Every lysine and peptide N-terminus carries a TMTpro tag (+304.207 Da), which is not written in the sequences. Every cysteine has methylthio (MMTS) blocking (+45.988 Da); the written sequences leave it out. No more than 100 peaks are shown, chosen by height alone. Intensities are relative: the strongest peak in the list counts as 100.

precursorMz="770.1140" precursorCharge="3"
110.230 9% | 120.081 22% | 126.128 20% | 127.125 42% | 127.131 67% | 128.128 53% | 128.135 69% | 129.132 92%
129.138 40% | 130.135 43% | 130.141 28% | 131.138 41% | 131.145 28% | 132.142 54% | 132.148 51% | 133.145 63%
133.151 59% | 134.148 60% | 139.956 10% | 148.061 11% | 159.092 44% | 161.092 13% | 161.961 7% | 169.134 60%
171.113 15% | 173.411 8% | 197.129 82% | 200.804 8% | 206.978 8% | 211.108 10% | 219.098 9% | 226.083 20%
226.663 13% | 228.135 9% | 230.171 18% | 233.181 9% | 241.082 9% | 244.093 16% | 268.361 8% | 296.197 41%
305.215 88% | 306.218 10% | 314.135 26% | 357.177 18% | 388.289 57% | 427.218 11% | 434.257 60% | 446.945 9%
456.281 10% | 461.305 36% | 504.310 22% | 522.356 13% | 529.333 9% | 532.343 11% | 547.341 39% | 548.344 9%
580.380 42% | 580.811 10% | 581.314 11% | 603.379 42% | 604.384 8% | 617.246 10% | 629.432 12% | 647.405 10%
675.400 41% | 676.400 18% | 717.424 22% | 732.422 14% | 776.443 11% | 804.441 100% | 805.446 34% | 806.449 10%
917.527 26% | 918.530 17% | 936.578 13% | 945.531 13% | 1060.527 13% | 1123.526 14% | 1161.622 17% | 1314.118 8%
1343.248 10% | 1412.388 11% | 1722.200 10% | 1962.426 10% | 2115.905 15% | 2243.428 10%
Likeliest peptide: ELQELNELFKPVVAA
Confidence: almost certain
Modified residues: only the fixed ones
Mass error: -5.8 ppm
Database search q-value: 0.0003
Protein match: Zinc finger CCCH domain-containing protein 15 (ZC3H15, Q8WU90)
Position in protein: 77-91
Taxon: Homo sapiens
Neutral mass: 2307.320 Da
Specificity: one end was not made by the enzyme
Stretches of unproven order: N6-K10, P11-V13
Marked peaks:
* 161.092 = y2
* 456.281 = y5
* 434.257 = b1
* 547.341 = b2
* 675.400 = b3
* 804.441 = b4
* 917.527 = b5
* 529.333 = b2-H2O
* 647.405 = a3
* 776.443 = a4
* 296.197 = internal-PVV
* 357.177 = internal-ELN
* 629.432 = internal-KPV
* 120.081 = F immonium
* 305.215 = intact tag
* 126.128 = reporter
* 127.125 = reporter
* 127.131 = reporter
* 128.128 = reporter
* 128.135 = reporter
* 129.132 = reporter
* 129.138 = reporter
* 130.135 = reporter
* 130.141 = reporter
* 131.138 = reporter
* 131.145 = reporter
* 132.142 = reporter
* 132.148 = reporter
* 133.145 = reporter
* 133.151 = reporter
* 134.148 = reporter
* 306.218 = intact tag isotope
* 548.344 = b2 isotope
* 676.400 = b3 isotope
* 805.446 = b4 isotope
* 806.449 = b4 2nd isotope
* 918.530 = b5 isotope

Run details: The sample was sourced from Homo sapiens. Sample conditions: strain: LNCaP; material: nuclear lysate. Digested with trypsin. Setup: Orbitrap Exploris 480, HCD.